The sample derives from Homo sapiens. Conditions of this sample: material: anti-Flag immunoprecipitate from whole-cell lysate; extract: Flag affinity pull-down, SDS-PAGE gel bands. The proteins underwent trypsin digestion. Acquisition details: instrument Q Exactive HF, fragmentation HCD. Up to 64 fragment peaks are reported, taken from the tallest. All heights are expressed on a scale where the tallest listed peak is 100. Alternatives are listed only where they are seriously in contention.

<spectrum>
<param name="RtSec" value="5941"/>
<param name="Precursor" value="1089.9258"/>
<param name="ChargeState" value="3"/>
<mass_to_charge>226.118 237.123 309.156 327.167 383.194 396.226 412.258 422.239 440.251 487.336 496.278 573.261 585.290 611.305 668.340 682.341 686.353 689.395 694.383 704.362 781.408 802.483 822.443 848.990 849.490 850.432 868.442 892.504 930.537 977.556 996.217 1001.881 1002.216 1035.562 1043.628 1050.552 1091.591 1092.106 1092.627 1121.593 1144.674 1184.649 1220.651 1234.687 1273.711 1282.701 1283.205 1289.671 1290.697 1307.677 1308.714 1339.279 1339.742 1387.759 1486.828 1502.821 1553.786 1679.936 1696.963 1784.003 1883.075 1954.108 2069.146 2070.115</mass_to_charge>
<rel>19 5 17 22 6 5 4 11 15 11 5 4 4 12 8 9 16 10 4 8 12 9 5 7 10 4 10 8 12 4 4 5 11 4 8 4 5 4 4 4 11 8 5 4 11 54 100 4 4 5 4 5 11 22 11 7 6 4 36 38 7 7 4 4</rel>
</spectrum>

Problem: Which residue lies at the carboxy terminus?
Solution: Arginine, symbol R.

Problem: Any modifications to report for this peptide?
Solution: No modifications to list.

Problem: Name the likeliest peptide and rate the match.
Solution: YTPQTLPVGELDAVSPIVNETLQLSDALKR 0.99

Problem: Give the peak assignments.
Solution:
* 487.34 = y4
* 689.40 = y6
* 802.48 = y7
* 930.54 = y8
* 1043.63 = y9
* 1144.67 = y10
* 1273.71 = y11
* 1387.76 = y12
* 694.38 = y12++
* 1486.83 = y13
* 1696.96 = y15
* 848.99 = y15++
* 1784.00 = y16
* 892.50 = y16++
* 1883.08 = y17
* 1954.11 = y18
* 977.56 = y18++
* 2069.15 = y19
* 1184.65 = y22++
* 1282.70 = y24++
* 1001.88 = y28+++
* 704.36 = b6
* 1679.94 = y15-NH3
* 573.26 = b5-H2O
* 686.35 = b6-H2O
* 1553.79 = b15-H2O
* 237.12 = a2
* 226.12 = int PQ
* 309.16 = int TPQ-H2O
* 327.17 = int TPQ
* 383.19 = int PVGE
* 440.25 = int PQTL
* 496.28 = int PVGEL
* 611.31 = int PVGELD
* 849.49 = y15++ isotope
* 1002.22 = y28+++ isotope
* 1283.21 = y24++ isotope